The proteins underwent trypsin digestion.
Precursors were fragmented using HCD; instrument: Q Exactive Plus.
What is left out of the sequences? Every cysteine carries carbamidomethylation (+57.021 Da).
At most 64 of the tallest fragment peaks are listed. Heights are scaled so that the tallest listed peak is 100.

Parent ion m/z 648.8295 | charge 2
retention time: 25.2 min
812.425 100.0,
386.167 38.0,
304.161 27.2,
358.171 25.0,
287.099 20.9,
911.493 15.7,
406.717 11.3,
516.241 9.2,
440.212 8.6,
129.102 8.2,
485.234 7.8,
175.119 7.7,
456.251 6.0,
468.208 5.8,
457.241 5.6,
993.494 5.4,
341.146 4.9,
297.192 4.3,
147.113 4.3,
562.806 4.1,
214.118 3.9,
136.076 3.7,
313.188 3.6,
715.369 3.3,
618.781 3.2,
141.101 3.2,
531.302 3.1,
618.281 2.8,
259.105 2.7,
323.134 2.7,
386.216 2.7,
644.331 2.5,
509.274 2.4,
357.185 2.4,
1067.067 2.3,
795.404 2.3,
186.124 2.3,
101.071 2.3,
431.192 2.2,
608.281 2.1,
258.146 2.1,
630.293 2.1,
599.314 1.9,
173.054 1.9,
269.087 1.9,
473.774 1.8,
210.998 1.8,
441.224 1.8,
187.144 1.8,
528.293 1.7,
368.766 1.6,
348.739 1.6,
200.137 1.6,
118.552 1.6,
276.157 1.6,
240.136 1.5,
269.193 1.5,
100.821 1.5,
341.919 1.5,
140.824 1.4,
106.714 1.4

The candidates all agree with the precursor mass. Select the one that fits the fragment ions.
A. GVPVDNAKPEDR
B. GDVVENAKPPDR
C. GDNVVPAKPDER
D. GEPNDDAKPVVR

C
Count of matched b and y ions: 4 for A, 3 for B, 15 for C and 1 for D.

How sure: firm, 99%
Annotated peaks: {"b2": 173.054, "y1": 175.119, "int(NV-CO)": 186.124, "int(AK)": 200.137, "int(NV)": 214.118, "a3": 259.105, "b3-H2O": 269.087, "b3": 287.099, "int(PAK)": 297.192, "y2": 304.161, "int(NVV)": 313.188, "a4": 358.171, "b4": 386.167, "y7^2": 406.717, "y8^2": 456.251, "a5": 457.241, "b5-NH3": 468.208, "b5": 485.234, "int(PAKPD)": 509.274, "y4": 516.241, "y10^2": 562.806, "y5": 644.331, "y6": 715.369, "y7-NH3": 795.404, "y7": 812.425, "y8": 911.493, "b10": 993.494}